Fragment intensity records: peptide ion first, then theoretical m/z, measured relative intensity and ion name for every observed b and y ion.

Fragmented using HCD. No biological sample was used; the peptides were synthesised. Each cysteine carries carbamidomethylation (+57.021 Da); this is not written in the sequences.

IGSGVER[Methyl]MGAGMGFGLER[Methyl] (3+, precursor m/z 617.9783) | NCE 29
171.113[9] = b2
189.135[3] = y1
258.145[2] = b3
318.177[2] = y2
431.261[1] = y3
488.283[9] = y4
635.351[4] = y5
655.329[4] = y12²⁺
692.373[15] = y6
719.850[11] = y13²⁺
769.384[6] = y14²⁺
797.895[16] = y15²⁺
823.413[2] = y7
841.411[46] = y16²⁺
869.922[100] = y17²⁺
880.435[6] = y8
972.493[1] = b10
1008.493[2] = y10
1029.515[3] = b11

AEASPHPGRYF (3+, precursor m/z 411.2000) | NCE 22
166.086[21] = y1
201.087[28] = b2
272.124[2] = b3
320.166[5] = y5²⁺
388.696[10] = y6²⁺
437.222[27] = y7²⁺
456.209[2] = b5
480.738[11] = y8²⁺
516.257[100] = y9²⁺
542.272[2] = y4
580.778[29] = y10²⁺
639.325[30] = y5
776.384[3] = y6
873.437[2] = y7

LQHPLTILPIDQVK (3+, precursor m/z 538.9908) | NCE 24
345.700[2] = b6²⁺
350.205[53] = y6²⁺
379.209[3] = b3
402.242[9] = b7²⁺
406.747[9] = y7²⁺
458.784[8] = b8²⁺
489.267[4] = y4
589.346[1] = b5
602.351[5] = y5
690.393[11] = b6
699.404[100] = y6
803.477[44] = b7
812.488[6] = y7
916.561[12] = b8

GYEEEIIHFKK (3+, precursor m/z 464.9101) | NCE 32
147.113[70] = y1
221.092[59] = b2
275.208[38] = y2
280.171[12] = y4²⁺
336.713[9] = y5²⁺
350.135[6] = b3
393.255[18] = y6²⁺
422.276[56] = y3
457.777[22] = y7²⁺
522.298[38] = y8²⁺
559.335[100] = y4
586.819[65] = y9²⁺
672.419[74] = y5
785.503[36] = y6
914.546[35] = y7
1043.588[5] = y8

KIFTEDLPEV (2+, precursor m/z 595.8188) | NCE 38
118.086[45] = y1
242.186[13] = b2
247.129[14] = y2
344.182[100] = y3
389.255[12] = b3
490.302[7] = b4
619.345[23] = b5
734.372[91] = b6
847.456[63] = b7
1073.551[9] = b9

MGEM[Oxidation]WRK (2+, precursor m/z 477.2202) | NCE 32
147.113[12] = y1
189.069[38] = b2
303.214[11] = y2
318.112[20] = b3
318.668[9] = y4²⁺
383.189[14] = y5²⁺
404.167[3] = b6²⁺
411.700[82] = y6²⁺
465.147[5] = b4
489.293[31] = y3
636.329[29] = y4
765.371[20] = y5
807.328[5] = b6
822.393[100] = y6

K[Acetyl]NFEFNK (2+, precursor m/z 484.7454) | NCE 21
147.113[31] = y1
261.156[26] = y2
285.156[68] = b2
408.224[32] = y3
432.224[23] = b3
537.267[31] = y4
561.267[30] = b4
684.335[100] = y5
708.335[15] = b5
798.378[53] = y6
822.378[11] = b6

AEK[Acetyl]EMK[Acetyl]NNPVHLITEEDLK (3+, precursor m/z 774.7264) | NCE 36
147.113[71] = y1
201.087[32] = b2
260.197[100] = y2
371.193[67] = b3
375.224[14] = y3
500.235[20] = b4
504.266[17] = y4
549.295[22] = y9²⁺
633.309[13] = y5
647.356[8] = y11²⁺
734.357[48] = y6
761.399[13] = y13²⁺
845.435[14] = b14²⁺
846.452[7] = y14²⁺
847.441[50] = y7
911.972[13] = y15²⁺
960.525[46] = y8
976.493[20] = y16²⁺
1097.584[58] = y9
1196.652[5] = y10
1293.705[34] = y11